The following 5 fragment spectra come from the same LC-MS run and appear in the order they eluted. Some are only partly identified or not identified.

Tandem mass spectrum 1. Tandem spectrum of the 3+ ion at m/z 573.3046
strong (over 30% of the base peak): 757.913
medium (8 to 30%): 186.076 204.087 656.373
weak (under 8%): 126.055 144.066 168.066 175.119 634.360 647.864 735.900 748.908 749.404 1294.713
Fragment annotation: none
Call: no peptide assigned

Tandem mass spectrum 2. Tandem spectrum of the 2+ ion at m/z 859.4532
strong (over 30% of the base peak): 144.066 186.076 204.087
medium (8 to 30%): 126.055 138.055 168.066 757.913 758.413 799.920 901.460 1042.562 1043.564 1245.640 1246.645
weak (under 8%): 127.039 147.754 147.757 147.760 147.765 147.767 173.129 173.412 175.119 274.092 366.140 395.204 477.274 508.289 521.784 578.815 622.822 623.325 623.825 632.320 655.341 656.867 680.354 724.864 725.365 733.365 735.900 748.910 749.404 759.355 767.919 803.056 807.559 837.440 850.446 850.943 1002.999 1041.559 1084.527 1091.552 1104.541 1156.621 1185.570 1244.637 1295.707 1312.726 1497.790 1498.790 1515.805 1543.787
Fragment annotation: none
Call: unassigned

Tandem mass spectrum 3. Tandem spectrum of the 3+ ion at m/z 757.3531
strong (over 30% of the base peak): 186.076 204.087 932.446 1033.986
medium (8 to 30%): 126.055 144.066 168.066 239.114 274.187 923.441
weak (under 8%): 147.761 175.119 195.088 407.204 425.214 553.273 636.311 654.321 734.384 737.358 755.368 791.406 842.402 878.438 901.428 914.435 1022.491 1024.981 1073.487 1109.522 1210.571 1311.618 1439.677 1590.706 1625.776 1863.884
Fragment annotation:
y1: 175.12
b2: 239.11
y2: 274.19
b4-18: 407.20
b4: 425.21
b5: 553.27
b6-18: 636.31
b6: 654.32
y6: 734.38
b7-18: 737.36
b7: 755.37
y7: 791.41
y8: 878.44
Call: HTSVQTTS[HexNAc]S[HexNAc]GSGPFTDVR
Confidence in the match: 0.20
Lower-ranked matches: HTSVQTTSS[HexNAc]GS[HexNAc]GPFTDVR, 0.15
The peaks do not settle the modification site.

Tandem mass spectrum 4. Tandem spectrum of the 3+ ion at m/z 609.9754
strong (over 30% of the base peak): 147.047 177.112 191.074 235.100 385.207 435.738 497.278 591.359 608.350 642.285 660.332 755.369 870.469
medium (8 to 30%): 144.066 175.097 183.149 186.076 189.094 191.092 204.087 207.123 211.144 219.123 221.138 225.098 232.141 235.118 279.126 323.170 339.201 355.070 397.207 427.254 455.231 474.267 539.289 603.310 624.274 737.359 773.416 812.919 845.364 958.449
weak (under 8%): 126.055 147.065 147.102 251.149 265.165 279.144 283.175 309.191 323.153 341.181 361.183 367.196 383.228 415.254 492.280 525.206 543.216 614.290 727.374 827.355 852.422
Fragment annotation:
b2: 225.10
y2: 232.14
y3: 361.18
int(PLGE): 397.21
y8^2: 435.74
y4: 474.27
y9^2: 492.28
y5: 603.31
y6: 660.33
y7: 773.42
b7-18: 827.36
b7: 845.36
y8: 870.47
b8: 958.45
Call: SHSSGS[HexNAc]VLPLGELEGR
Confidence in the match: 0.15
Lower-ranked matches: SHS[HexNAc]SGSVLPLGELEGR, 0.15; SHSS[HexNAc]GSVLPLGELEGR, 0.15
The peaks do not settle the modification site.

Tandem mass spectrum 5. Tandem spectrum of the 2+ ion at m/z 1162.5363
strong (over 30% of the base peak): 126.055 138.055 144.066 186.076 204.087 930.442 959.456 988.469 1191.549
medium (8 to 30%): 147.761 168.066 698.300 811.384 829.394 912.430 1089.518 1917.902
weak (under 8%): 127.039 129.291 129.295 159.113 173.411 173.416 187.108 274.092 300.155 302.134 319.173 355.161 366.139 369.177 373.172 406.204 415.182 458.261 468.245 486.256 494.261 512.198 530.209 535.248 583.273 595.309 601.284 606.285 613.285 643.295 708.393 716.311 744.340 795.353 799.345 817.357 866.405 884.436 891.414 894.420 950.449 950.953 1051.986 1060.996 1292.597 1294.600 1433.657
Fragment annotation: none
Call: no confident match

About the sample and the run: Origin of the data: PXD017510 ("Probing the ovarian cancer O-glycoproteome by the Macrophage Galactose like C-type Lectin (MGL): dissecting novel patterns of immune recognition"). The specimen is from Homo sapiens. The sample: strain: OVCAR-3; material: secretome (conditioned culture medium); genotype: COSMC knockout (SimpleCell); medium: RPMI 1640 with 10% fetal calf serum; health: ovarian cancer; extract: VVA lectin weak affinity chromatography Tn-glycopeptide enrichment. Enzyme used for proteolysis: trypsin. Instrument: Orbitrap Fusion (fragmentation by HCD).